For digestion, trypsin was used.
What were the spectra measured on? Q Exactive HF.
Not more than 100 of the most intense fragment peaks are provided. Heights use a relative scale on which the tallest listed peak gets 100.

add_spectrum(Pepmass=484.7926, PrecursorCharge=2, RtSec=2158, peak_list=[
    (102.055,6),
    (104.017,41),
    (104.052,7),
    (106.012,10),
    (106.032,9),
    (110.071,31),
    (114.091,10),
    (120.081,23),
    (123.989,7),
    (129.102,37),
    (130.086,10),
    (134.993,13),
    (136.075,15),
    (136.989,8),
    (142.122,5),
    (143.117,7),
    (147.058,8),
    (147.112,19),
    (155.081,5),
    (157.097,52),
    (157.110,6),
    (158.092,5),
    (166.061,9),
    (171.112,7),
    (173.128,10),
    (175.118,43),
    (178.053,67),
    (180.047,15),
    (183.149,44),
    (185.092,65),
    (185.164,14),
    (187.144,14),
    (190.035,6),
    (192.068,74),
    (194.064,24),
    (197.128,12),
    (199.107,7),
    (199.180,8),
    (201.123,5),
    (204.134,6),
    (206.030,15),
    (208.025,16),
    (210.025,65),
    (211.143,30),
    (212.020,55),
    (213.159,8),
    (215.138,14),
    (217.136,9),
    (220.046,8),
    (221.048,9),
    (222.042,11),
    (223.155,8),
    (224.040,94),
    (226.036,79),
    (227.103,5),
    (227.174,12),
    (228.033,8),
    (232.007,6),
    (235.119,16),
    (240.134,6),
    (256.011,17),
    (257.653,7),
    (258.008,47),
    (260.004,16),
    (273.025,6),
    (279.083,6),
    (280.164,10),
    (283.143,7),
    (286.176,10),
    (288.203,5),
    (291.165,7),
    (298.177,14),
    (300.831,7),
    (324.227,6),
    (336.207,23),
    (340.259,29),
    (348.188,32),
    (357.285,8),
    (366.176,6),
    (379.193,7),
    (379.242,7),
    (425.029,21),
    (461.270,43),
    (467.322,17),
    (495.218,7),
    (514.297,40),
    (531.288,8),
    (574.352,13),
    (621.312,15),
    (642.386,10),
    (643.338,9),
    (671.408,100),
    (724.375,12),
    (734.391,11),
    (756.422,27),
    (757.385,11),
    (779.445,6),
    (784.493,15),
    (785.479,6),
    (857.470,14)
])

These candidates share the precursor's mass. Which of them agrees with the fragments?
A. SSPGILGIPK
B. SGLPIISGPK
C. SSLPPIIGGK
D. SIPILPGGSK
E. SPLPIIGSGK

Result: E, SPLPIIGSGK.

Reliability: near certain
Ions assigned: y1-H2O at 129.102 | y1-NH3 at 130.086 | y1 at 147.112 | a2 at 157.097 | b2 at 185.092 | y2 at 204.134 | b3-H2O at 280.164 | y3 at 291.165 | b3 at 298.177 | LPI internal at 324.227 | y7²⁺ at 336.207 | y4 at 348.188 | y5 at 461.270 | y6 at 574.352 | y7 at 671.408 | y8 at 784.493